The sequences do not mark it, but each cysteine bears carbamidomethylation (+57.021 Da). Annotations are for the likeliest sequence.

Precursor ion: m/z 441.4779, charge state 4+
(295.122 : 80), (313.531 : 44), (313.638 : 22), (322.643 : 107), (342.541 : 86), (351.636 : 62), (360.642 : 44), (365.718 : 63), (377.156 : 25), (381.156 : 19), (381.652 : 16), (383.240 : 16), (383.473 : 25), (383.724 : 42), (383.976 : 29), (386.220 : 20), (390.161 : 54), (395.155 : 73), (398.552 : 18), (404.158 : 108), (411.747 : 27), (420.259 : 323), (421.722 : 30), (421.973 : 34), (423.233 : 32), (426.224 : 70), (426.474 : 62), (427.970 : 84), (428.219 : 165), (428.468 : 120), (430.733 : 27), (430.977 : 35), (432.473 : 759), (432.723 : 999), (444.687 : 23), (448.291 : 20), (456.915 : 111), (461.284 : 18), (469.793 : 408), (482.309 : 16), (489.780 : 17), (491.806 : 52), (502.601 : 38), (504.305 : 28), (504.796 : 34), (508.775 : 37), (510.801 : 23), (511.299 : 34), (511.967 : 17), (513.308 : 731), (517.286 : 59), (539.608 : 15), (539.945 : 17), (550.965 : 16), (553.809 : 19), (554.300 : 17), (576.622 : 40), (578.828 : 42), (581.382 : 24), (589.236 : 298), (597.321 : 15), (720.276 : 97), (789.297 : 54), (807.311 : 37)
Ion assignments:
  295.122 b5-H2O 2+
  313.531 y8 3+
  342.541 y9 3+
  360.642 b6-H2O 2+
  377.156 b3-H2O
  383.240 y3
  386.220 y10 3+
  404.158 b7-H2O 2+
  411.747 y7-NH3 2+
  420.259 y7 2+
  456.915 y12 3+
  461.284 y8-NH3 2+
  469.793 y8 2+
  482.309 y4
  502.601 y13 3+
  504.305 y9-H2O 2+
  504.796 y9-NH3 2+
  513.308 y9 2+
  578.828 y10 2+
  581.382 y5
  589.236 b5-H2O
  720.276 b6-H2O
  807.311 b7-H2O
Candidate sequences:
* EQHPDMSVTR[Deamidated]VVVHK (prob. 75%)
Precursor neutral mass: 1761.882 Da

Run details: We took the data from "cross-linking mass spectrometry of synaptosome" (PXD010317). Species: Mus musculus. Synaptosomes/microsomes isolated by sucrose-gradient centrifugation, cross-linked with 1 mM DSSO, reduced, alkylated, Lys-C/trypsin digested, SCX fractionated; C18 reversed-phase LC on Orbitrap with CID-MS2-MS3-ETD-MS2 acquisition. Sample details: run type: fraction series; strain: C57BL/6; material: hippocampus; extract: synaptosome fraction; treatment: DSSO cross-linking; fraction: SCX fraction 17. Digestion of the proteins employed trypsin. Acquisition: CID on LTQ Orbitrap Elite.